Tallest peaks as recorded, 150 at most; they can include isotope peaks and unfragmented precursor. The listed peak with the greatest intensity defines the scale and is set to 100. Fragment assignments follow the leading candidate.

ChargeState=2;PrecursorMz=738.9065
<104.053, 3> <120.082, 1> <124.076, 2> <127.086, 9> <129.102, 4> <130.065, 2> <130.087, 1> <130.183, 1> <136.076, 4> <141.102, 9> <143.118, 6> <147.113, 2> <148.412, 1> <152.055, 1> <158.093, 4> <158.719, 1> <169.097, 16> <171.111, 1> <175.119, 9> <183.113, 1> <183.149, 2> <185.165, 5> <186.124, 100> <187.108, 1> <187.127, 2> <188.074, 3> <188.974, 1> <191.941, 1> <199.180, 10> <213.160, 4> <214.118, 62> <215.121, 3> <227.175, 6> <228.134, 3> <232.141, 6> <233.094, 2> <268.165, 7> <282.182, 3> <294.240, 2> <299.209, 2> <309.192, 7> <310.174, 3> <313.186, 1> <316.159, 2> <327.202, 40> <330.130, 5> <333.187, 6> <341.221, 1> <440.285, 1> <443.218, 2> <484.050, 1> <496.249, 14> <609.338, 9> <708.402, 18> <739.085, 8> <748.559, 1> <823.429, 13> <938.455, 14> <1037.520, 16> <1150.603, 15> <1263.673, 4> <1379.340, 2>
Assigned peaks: 175.119 y1, 232.141 y2, 333.187 y3, 496.249 y4, 609.338 y5, 708.402 y6, 823.429 y7, 938.455 y8, 1037.520 y9, 1150.603 y10, 214.118 b2, 327.202 b3, 440.285 b4, 158.093 y1-NH3, 316.159 y3-NH3, 309.192 b3-H2O, 310.174 b3-NH3, 186.124 a2, 299.209 a3, 185.165 VI-CO internal, 199.180 IL-CO internal, 213.160 VI internal, 227.175 IL internal, 330.130 VDD internal, 136.076 imm. Y, 187.127 a2 iso1, 215.121 b2 iso1
Candidate: NVILVDDVLYTGR
Chance of being right: 99%
Mass error: +0.0 ppm
Bond coverage: 11 of 12
Protein match: Bifunctional protein PyrR (pyrR, A0A0B6A7B1)
Location: 100-112
Neutral mass: 1475.798 Da
Residues whose order the peaks leave open: N1-V2

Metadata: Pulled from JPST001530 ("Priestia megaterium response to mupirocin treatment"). Sample organism: Priestia megaterium NBRC 15308 = ATCC 14581. The sample: strain: NBRC 15308 (ATCC 14581). The protein sample was treated with trypsin for digestion. For these measurements the instrument was Q Exactive.